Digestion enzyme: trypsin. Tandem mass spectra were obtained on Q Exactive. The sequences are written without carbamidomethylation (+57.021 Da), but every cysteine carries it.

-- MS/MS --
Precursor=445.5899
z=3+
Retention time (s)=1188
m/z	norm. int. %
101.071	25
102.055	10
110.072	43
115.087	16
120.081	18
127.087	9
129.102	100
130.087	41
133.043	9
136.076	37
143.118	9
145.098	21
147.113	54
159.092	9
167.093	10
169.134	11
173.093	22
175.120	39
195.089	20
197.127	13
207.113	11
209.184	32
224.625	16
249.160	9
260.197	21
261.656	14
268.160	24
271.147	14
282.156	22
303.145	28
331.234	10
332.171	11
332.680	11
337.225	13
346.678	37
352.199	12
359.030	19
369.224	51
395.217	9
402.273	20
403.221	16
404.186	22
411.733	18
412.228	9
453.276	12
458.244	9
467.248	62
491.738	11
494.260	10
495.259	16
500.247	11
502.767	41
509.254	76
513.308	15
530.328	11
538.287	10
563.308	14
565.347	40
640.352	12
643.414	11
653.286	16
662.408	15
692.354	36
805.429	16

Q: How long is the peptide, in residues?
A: A total of 12 residues.

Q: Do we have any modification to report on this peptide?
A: No, there is none to report.

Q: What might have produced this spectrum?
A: HRTPAELQAALK
Probability correct: 0.99
Close rivals: none

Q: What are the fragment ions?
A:
m/z 101.071: immonium Q
m/z 102.055: immonium E
m/z 110.072: immonium H
m/z 129.102: y1-H2O+
m/z 130.087: y1-NH3+
m/z 147.113: y1+
m/z 260.197: y2+
m/z 282.156: b5++
m/z 331.234: y3+
m/z 346.678: b6++
m/z 395.217: b3+
m/z 402.273: y4+
m/z 403.221: b7++
m/z 458.244: b8-H2O++
m/z 467.248: b8++
m/z 502.767: b9++
m/z 513.308: y5-NH3+
m/z 530.328: y5+
m/z 538.287: b10++
m/z 563.308: b5+
m/z 643.414: y6+
m/z 692.354: b6+
m/z 805.429: b7+